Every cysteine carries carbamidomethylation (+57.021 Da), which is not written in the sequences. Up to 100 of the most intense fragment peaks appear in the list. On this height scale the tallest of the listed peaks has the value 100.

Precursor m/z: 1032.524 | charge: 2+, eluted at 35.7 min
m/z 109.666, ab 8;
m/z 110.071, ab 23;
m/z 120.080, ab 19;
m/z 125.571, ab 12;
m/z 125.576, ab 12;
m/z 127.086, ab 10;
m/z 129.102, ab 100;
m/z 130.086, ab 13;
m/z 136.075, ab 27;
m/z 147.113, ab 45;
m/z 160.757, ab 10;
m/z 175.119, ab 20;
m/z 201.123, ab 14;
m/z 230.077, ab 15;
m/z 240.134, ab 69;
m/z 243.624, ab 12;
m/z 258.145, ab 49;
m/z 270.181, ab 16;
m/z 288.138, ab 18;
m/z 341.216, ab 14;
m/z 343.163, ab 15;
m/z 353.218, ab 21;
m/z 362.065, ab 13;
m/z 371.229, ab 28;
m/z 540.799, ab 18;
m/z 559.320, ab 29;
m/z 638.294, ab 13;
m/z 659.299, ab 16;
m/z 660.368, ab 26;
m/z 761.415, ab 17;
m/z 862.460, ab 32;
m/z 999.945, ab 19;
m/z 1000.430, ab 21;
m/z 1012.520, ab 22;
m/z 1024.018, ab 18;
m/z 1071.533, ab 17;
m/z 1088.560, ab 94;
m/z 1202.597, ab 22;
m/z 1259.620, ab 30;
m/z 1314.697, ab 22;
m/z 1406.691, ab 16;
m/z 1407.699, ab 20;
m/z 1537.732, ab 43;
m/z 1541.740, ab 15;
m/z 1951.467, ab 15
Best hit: EKIGVMFGNPETTTGGNALK (almost certain, 99%)
Formula: C89H146N24O30S; Explained intensity: 64%; Backbone bonds with an ion: 11 of 19; Precursor neutral mass: 2063.033 Da; Order not fixed by the main ion series: E1-K2, G4-V5, G8-N9, P10-E11, G15-L19
Peak labels: 120.080 imm. F, 129.102 y1-H2O, 130.086 y1-NH3, 147.113 y1, 240.134 b2-H2O, 258.145 b2, 270.181 IGV internal, 288.138 GVM internal, 353.218 b3-H2O, 371.229 b3, 559.320 y6, 660.368 y7, 761.415 y8, 1024.018 precursor-NH3^2, 1071.533 y11-NH3, 1088.560 y11, 1202.597 b11, 1259.620 y13, 1406.691 y14, 1407.699 y14 iso1, 1537.732 y15

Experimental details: In terms of species, the sample is from Prevotella intermedia ATCC 25611 = DSM 20706. Conditions of this sample: strain: ATCC 25611; medium: brain-heart infusion and tryptic soy broth with hemin, vitamin K and cysteine; time: 24 h growth. Digestion of the proteins employed trypsin. Instrument = Orbitrap Fusion Lumos.